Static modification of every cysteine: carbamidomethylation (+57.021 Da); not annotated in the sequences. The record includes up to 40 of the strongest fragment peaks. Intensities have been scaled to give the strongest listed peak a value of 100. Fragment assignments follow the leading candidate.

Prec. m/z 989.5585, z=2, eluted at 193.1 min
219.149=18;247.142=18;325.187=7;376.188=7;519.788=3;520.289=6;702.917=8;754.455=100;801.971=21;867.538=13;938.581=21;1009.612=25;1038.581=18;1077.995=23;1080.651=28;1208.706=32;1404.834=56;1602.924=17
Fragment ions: 754.455: y7 | 867.538: y8 | 938.581: y9 | 1009.612: y10 | 1080.651: y11 | 1208.706: y12 | 1404.834: y14 | 702.917: y14++ | 1602.924: y16 | 801.971: y16++ | 247.142: b2 | 376.188: b3 | 219.149: a2 | 325.187: internal PVQ
Candidate peptides:
1. FVEPTPVQAAAIPLALQGR: 0.99
Modifications: none
Error: -1.2 ppm
Matched intensity: 88%
Bond coverage: 9 of 18
Protein match: ATP-dependent DEAD-box RNA helicase require for 50S ribosomal subunit biogenesis (srmB, Q88ED3)
Species: Pseudomonas putida
Measured neutral mass: 1977.102 Da
Order not fixed by the main ion series: F1-V2, P4-T5, P6-V7, P13-R19

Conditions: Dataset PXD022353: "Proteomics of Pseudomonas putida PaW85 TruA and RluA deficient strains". Taxon: Pseudomonas putida KT2440. Sample conditions: strain: PaW85 (KT2440 isogenic); material: whole cells; genotype: truA deletion; medium: M9 glucose + casamino acids; time: mid-log phase. Peptides were generated by digestion with trypsin. Source instrument: LTQ Orbitrap XL.